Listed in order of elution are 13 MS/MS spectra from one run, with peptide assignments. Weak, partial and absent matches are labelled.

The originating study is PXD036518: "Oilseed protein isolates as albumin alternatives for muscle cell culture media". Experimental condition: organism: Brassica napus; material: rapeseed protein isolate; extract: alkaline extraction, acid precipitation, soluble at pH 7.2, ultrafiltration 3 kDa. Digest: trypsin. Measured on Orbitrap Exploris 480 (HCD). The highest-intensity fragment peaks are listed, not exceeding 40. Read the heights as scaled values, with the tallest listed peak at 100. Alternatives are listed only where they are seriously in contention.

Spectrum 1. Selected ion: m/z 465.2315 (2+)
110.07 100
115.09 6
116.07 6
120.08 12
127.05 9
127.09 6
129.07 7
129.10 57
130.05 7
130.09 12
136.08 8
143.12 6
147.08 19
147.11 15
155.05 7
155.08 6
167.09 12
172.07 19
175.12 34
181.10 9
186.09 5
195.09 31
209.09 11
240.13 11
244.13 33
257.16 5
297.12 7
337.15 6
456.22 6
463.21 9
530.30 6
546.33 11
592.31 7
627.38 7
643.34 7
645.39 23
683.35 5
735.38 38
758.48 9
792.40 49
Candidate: HGPFQSTR (uncertain)
Fragment ions:
110.07 100 immonium H
115.09 6 ?
116.07 6 ?
120.08 12 immonium F
127.05 9 ?
127.09 6 int(GP-CO)
129.07 7 ?
129.10 57 ?
130.05 7 ?
130.09 12 ?
136.08 8 ?
143.12 6 ?
147.08 19 ?
147.11 15 ?
155.05 7 ?
155.08 6 int(GP)
167.09 12 a2
172.07 19 ?
175.12 34 y1
181.10 9 ?
186.09 5 ?
195.09 31 b2
209.09 11 ?
240.13 11 ?
244.13 33 ?
257.16 5 ?
297.12 7 ?
337.15 6 ?
456.22 6 ?
463.21 9 ?
530.30 6 ?
546.33 11 ?
592.31 7 ?
627.38 7 ?
643.34 7 ?
645.39 23 ?
683.35 5 ?
735.38 38 y6
758.48 9 ?
792.40 49 y7

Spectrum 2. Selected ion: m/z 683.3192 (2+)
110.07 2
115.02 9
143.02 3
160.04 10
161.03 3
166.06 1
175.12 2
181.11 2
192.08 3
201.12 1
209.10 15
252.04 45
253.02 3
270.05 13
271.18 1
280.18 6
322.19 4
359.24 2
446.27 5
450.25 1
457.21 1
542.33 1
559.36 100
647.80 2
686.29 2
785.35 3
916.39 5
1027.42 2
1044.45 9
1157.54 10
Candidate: AHIQMVNDN[Ammonia-loss]GQR (uncertain); AHIQMVNDNGQ[Ammonia-loss]R (outside chance); AHIQMVN[Ammonia-loss]DNGQR (outside chance)
Fragment ions (first sequence):
110.07 2 immonium H
115.02 9 ?
143.02 3 ?
160.04 10 ?
161.03 3 ?
166.06 1 ?
175.12 2 y1
181.11 2 a2
192.08 3 ?
201.12 1 ?
209.10 15 b2
252.04 45 ?
253.02 3 ?
270.05 13 ?
271.18 1 ?
280.18 6 ?
322.19 4 b3
359.24 2 ?
446.27 5 ?
450.25 1 b4
457.21 1 y4
542.33 1 ?
559.36 100 ?
647.80 2 y11²⁺
686.29 2 y6
785.35 3 y7
916.39 5 y8
1027.42 2 y9-NH3
1044.45 9 y9
1157.54 10 y10

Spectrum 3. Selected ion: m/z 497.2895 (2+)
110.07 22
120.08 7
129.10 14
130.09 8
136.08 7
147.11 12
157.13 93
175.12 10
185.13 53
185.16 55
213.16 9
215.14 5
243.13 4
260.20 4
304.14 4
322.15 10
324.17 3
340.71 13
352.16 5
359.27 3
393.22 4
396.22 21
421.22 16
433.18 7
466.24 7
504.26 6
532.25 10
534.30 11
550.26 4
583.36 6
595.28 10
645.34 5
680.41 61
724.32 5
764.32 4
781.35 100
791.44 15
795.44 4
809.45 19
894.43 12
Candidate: ALEPSHVLK (secure)
Cleavages seen: 6 of 8
Residues the ladder does not order: A1-L2, S5-H6
Fragment ions:
110.07 22 immonium H
120.08 7 ?
129.10 14 y1-H2O
130.09 8 y1-NH3
136.08 7 ?
147.11 12 y1
157.13 93 a2
175.12 10 ?
185.13 53 b2
185.16 55 int(VL-CO)
213.16 9 int(VL)
215.14 5 int(LE-CO)
243.13 4 int(LE)
260.20 4 y2
304.14 4 int(PSH-H2O)
322.15 10 int(PSH)
324.17 3 int(SHV)
340.71 13 y6²⁺
352.16 5 ?
359.27 3 y3
393.22 4 ?
396.22 21 y7-H2O²⁺
421.22 16 int(PSHV)
433.18 7 ?
466.24 7 ?
504.26 6 ?
532.25 10 ?
534.30 11 int(PSHVL)
550.26 4 ?
583.36 6 y5
595.28 10 ?
645.34 5 ?
680.41 61 y6
724.32 5 ?
764.32 4 ?
781.35 100 ?
791.44 15 y7-H2O
795.44 4 ?
809.45 19 y7
894.43 12 ?

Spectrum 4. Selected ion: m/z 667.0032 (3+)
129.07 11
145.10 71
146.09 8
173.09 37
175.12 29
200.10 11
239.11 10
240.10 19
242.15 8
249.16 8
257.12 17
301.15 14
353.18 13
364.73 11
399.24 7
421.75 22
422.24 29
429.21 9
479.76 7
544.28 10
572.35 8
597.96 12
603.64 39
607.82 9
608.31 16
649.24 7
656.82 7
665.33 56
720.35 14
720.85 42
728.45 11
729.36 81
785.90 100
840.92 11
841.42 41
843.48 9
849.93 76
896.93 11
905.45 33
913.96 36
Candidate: TAQQLQNQQ[Deamidated]DN[Deamidated]RGNIIR (uncertain); TAQQLQN[Deamidated]QQDN[Deamidated]RGNIIR (outside chance); TAQQLQNQ[Deamidated]QDN[Deamidated]RGNIIR (outside chance)
Fragment ions (first sequence):
129.07 11 ?
145.10 71 a2
146.09 8 ?
173.09 37 b2
175.12 29 y1
200.10 11 int(AQ)
239.11 10 ?
240.10 19 ?
242.15 8 int(QL)
249.16 8 ?
257.12 17 int(QQ)
301.15 14 b3
353.18 13 ?
364.73 11 y6²⁺
399.24 7 ?
421.75 22 ?
422.24 29 y7²⁺
429.21 9 b4
479.76 7 y8²⁺
544.28 10 y9²⁺
572.35 8 y5
597.96 12 ?
603.64 39 ?
607.82 9 ?
608.31 16 y10²⁺
649.24 7 ?
656.82 7 y11-NH3²⁺
665.33 56 y11²⁺
720.35 14 y12-H2O²⁺
720.85 42 y12-NH3²⁺
728.45 11 y6
729.36 81 y12²⁺
785.90 100 y13²⁺
840.92 11 y14-H2O²⁺
841.42 41 y14-NH3²⁺
843.48 9 y7
849.93 76 y14²⁺
896.93 11 ?
905.45 33 y15-NH3²⁺
913.96 36 y15²⁺

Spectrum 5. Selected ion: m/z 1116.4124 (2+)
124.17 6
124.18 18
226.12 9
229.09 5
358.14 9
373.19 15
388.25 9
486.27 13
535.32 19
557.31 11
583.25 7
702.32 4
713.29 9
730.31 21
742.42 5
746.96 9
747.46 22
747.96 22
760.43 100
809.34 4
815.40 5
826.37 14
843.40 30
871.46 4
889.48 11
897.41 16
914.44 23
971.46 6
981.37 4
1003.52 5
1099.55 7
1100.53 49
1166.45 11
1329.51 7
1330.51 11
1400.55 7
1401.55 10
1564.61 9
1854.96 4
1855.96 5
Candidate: YGC[Carbamidomethyl]C[Carbamidomethyl]GAYAYGQC[Carbamidomethyl]AAC[Carbamidomethyl]C[Carbamidomethyl]SRP (uncertain)
Fragment ions:
124.17 6 ?
124.18 18 ?
226.12 9 ?
229.09 5 ?
358.14 9 ?
373.19 15 ?
388.25 9 ?
486.27 13 ?
535.32 19 ?
557.31 11 ?
583.25 7 ?
702.32 4 ?
713.29 9 ?
730.31 21 ?
742.42 5 ?
746.96 9 ?
747.46 22 ?
747.96 22 ?
760.43 100 ?
809.34 4 ?
815.40 5 ?
826.37 14 ?
843.40 30 ?
871.46 4 ?
889.48 11 ?
897.41 16 ?
914.44 23 ?
971.46 6 ?
981.37 4 y8
1003.52 5 ?
1099.55 7 ?
1100.53 49 ?
1166.45 11 y10
1329.51 7 y11
1330.51 11 y11 isotope
1400.55 7 y12
1401.55 10 y12 isotope
1564.61 9 ?
1854.96 4 ?
1855.96 5 ?

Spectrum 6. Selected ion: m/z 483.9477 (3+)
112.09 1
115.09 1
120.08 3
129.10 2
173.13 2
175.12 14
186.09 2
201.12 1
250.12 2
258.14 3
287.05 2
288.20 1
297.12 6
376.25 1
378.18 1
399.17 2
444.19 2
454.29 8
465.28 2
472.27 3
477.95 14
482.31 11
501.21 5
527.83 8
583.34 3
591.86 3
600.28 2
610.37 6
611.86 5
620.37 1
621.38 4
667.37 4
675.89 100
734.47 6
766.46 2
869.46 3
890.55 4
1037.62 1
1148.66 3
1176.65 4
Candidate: VQGQ[Ammonia-loss]FGVIRPPLR (uncertain); VQ[Ammonia-loss]GQFGVIRPPLR (outside chance)
Fragment ions (first sequence):
112.09 1 immonium R-NH3
115.09 1 ?
120.08 3 immonium F
129.10 2 ?
173.13 2 ?
175.12 14 y1
186.09 2 int(QG)
201.12 1 ?
250.12 2 ?
258.14 3 ?
287.05 2 ?
288.20 1 y2
297.12 6 int(QGQ[Ammonia-loss])
376.25 1 y6²⁺
378.18 1 b4-H2O
399.17 2 ?
444.19 2 int(QGQ[Ammonia-loss]F)
454.29 8 y8²⁺
465.28 2 y4-NH3
472.27 3 ?
477.95 14 p-H2O³⁺
482.31 11 y4
501.21 5 ?
527.83 8 y9²⁺
583.34 3 y10²⁺
591.86 3 ?
600.28 2 b6
610.37 6 ?
611.86 5 y11²⁺
620.37 1 ?
621.38 4 y5-NH3
667.37 4 y12-NH3²⁺
675.89 100 y12²⁺
734.47 6 y6-NH3
766.46 2 ?
869.46 3 ?
890.55 4 y8-NH3
1037.62 1 y9-NH3
1148.66 3 y10-NH3
1176.65 4 ?

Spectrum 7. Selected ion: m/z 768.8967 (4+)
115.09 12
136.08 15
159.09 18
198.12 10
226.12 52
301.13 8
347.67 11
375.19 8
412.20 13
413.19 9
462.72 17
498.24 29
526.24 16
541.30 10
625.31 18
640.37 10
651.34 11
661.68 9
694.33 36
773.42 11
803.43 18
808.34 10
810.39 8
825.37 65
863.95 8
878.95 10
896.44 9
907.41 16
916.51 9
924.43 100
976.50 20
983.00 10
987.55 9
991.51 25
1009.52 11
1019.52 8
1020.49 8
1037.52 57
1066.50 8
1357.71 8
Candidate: GSIHNNAMVLPQWNVNANAALYVTKGK[Hex] (outside chance); GSIHNNAMVLPQWNVNANAALYVTK[Hex]GK (outside chance)
Fragment ions (first sequence):
115.09 12 ?
136.08 15 immonium Y
159.09 18 immonium W
198.12 10 int(PQ-CO)
226.12 52 int(PQ)
301.13 8 int(WN)
347.67 11 b7²⁺
375.19 8 ?
412.20 13 int(PQW)
413.19 9 b8²⁺
462.72 17 b9²⁺
498.24 29 ?
526.24 16 int(PQWN)
541.30 10 ?
625.31 18 int(PQWNV)
640.37 10 ?
651.34 11 ?
661.68 9 ?
694.33 36 b7
773.42 11 ?
803.43 18 ?
808.34 10 b8-NH3
810.39 8 ?
825.37 65 b8
863.95 8 ?
878.95 10 ?
896.44 9 a9
907.41 16 b9-NH3
916.51 9 ?
924.43 100 b9
976.50 20 ?
983.00 10 ?
987.55 9 ?
991.51 25 ?
1009.52 11 y17-H2O²⁺
1019.52 8 b10-H2O
1020.49 8 b10-NH3
1037.52 57 b10
1066.50 8 ?
1357.71 8 ?

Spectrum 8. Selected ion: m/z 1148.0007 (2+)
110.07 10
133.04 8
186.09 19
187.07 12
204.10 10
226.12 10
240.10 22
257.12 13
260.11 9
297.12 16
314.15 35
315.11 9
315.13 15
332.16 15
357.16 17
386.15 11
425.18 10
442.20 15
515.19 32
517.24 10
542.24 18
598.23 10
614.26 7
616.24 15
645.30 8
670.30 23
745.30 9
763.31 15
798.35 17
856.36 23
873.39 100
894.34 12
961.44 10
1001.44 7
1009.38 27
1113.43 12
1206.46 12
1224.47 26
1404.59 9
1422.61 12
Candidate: VVPGC[Carbamidomethyl]AETFMDSQPMQGQQQG (probable)
Cleavages seen: 7 of 20
Residues the ladder does not order: V1-F9, M10-S12, P14-M15, G17-Q18, Q20-G21
Fragment ions:
110.07 10 ?
133.04 8 immonium C(cam)
186.09 19 y2-H2O
187.07 12 y2-NH3
204.10 10 y2
226.12 10 ?
240.10 22 ?
257.12 13 ?
260.11 9 ?
297.12 16 ?
314.15 35 y3-H2O
315.11 9 int(PGC[Carbamidomethyl])
315.13 15 y3-NH3
332.16 15 y3
357.16 17 int(QPM)
386.15 11 int(PGC[Carbamidomethyl]A)
425.18 10 ?
442.20 15 y4-H2O
515.19 32 int(PGC[Carbamidomethyl]AE)
517.24 10 y5
542.24 18 int(PMQGQ)
598.23 10 ?
614.26 7 ?
616.24 15 int(PGC[Carbamidomethyl]AET)
645.30 8 y6
670.30 23 int(PMQGQQ)
745.30 9 ?
763.31 15 ?
798.35 17 ?
856.36 23 y8-NH3
873.39 100 y8
894.34 12 ?
961.44 10 b9
1001.44 7 y9
1009.38 27 ?
1113.43 12 ?
1206.46 12 ?
1224.47 26 ?
1404.59 9 b13-H2O
1422.61 12 b13

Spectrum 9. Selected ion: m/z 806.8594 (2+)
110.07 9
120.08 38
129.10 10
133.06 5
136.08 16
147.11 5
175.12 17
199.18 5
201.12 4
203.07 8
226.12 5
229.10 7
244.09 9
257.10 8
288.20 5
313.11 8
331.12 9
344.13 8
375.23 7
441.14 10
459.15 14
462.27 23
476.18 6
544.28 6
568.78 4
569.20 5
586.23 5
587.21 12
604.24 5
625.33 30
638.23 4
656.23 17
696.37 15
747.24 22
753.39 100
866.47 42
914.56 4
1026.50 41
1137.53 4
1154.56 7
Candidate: C[Pyro-carbamidomethyl]LSDQC[Carbamidomethyl]LGAYSSIR (favoured)
Fragment ions:
110.07 9 ?
120.08 38 ?
129.10 10 ?
133.06 5 ?
136.08 16 immonium Y
147.11 5 ?
175.12 17 y1
199.18 5 ?
201.12 4 int(LS)
203.07 8 int(SD)
226.12 5 ?
229.10 7 a2
244.09 9 int(DQ)
257.10 8 b2
288.20 5 y2
313.11 8 int(SDQ-H2O)
331.12 9 int(SDQ)
344.13 8 b3
375.23 7 y3
441.14 10 b4-H2O
459.15 14 b4
462.27 23 y4
476.18 6 ?
544.28 6 ?
568.78 4 y10-H2O²⁺
569.20 5 b5-H2O
586.23 5 ?
587.21 12 b5
604.24 5 ?
625.33 30 y5
638.23 4 ?
656.23 17 ?
696.37 15 y6
747.24 22 b6
753.39 100 y7
866.47 42 y8
914.56 4 ?
1026.50 41 y9
1137.53 4 y10-NH3
1154.56 7 y10

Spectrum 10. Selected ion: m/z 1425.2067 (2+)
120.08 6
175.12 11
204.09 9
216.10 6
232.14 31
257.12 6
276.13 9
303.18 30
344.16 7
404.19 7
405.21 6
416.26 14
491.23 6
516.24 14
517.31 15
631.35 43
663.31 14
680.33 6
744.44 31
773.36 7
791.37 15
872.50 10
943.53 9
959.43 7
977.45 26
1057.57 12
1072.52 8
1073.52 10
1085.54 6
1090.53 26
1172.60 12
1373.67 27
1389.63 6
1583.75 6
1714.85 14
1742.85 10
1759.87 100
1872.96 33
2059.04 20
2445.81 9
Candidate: ATSQQFQWIE[Dehydrated]FKSNDNAQINTLAGR (favoured); ATSQQFQWIEFKS[Dehydrated]NDNAQINTLAGR (outside chance)
Fragment ions (first sequence):
120.08 6 immonium F
175.12 11 y1
204.09 9 ?
216.10 6 int(SQ)
232.14 31 y2
257.12 6 int(QQ)
276.13 9 int(QF)
303.18 30 y3
344.16 7 int(SQQ)
404.19 7 int(QQF)
405.21 6 ?
416.26 14 y4
491.23 6 int(SQQF)
516.24 14 b5
517.31 15 y5
631.35 43 y6
663.31 14 b6
680.33 6 ?
744.44 31 y7
773.36 7 b7-H2O
791.37 15 b7
872.50 10 y8
943.53 9 y9
959.43 7 b8-H2O
977.45 26 b8
1057.57 12 y10
1072.52 8 b9-H2O
1073.52 10 b9-H2O isotope
1085.54 6 y19-NH3²⁺
1090.53 26 b9
1172.60 12 y11
1373.67 27 y13
1389.63 6 ?
1583.75 6 ?
1714.85 14 ?
1742.85 10 y16-NH3
1759.87 100 y16
1872.96 33 y17
2059.04 20 y18
2445.81 9 ?

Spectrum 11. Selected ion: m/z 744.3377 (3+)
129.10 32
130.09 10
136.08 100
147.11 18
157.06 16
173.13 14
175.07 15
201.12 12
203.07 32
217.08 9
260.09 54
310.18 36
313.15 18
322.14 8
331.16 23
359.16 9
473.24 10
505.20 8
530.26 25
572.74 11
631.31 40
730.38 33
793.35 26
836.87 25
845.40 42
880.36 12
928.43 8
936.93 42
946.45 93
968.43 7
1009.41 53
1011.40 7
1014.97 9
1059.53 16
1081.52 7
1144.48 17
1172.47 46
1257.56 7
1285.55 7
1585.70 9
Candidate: SDGVSLSPDEYITDVTGYYK and a sodium ion in place of a proton (+21.982 Da), position not fixed by the fragments (probable)
Fragment ions:
129.10 32 y1-H2O
130.09 10 y1-NH3
136.08 100 immonium Y
147.11 18 y1
157.06 16 ?
173.13 14 int(SL-CO)
175.07 15 a2
201.12 12 int(SL)
203.07 32 b2
217.08 9 int(TD)
260.09 54 b3
310.18 36 y2
313.15 18 ?
322.14 8 int(TGY)
331.16 23 a4
359.16 9 b4
473.24 10 y3
505.20 8 ?
530.26 25 y4
572.74 11 ?
631.31 40 y5
730.38 33 y6
793.35 26 y13²⁺
836.87 25 y14²⁺
845.40 42 y7
880.36 12 b9
928.43 8 ?
936.93 42 y16²⁺
946.45 93 y8
968.43 7 ?
1009.41 53 b10
1011.40 7 ?
1014.97 9 y18²⁺
1059.53 16 y9
1081.52 7 ?
1144.48 17 a11
1172.47 46 b11
1257.56 7 a12
1285.55 7 b12
1585.70 9 y13

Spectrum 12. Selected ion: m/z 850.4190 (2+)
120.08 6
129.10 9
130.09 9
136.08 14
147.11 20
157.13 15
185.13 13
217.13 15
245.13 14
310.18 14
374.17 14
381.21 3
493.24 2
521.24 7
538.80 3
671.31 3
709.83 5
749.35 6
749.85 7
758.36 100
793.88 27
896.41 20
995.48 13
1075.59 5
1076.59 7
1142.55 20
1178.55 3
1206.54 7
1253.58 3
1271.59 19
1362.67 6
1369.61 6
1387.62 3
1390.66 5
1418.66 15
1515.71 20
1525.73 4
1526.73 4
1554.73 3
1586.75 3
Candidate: unassigned

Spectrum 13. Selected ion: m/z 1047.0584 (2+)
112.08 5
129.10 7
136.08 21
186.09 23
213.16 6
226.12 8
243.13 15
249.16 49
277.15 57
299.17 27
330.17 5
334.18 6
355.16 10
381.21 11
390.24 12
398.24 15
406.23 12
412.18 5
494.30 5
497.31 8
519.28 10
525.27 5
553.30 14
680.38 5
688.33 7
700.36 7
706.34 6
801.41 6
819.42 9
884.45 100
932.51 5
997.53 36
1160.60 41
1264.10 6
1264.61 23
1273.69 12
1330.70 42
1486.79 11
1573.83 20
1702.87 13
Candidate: YIIESKGLYLPSFFSTAR picked at isotope +1 (uncertain)
Fragment ions:
112.08 5 ?
129.10 7 ?
136.08 21 immonium Y
186.09 23 ?
213.16 6 ?
226.12 8 ?
243.13 15 ?
249.16 49 a2
277.15 57 b2
299.17 27 ?
330.17 5 int(IES)
334.18 6 int(GLY)
355.16 10 ?
381.21 11 ?
390.24 12 b3
398.24 15 ?
406.23 12 ?
412.18 5 ?
494.30 5 ?
497.31 8 ?
519.28 10 b4
525.27 5 ?
553.30 14 ?
680.38 5 ?
688.33 7 ?
700.36 7 ?
706.34 6 ?
801.41 6 ?
819.42 9 ?
884.45 100 ?
932.51 5 ?
997.53 36 ?
1160.60 41 ?
1264.10 6 ?
1264.61 23 ?
1273.69 12 ?
1330.70 42 ?
1486.79 11 y13
1573.83 20 y14
1702.87 13 y15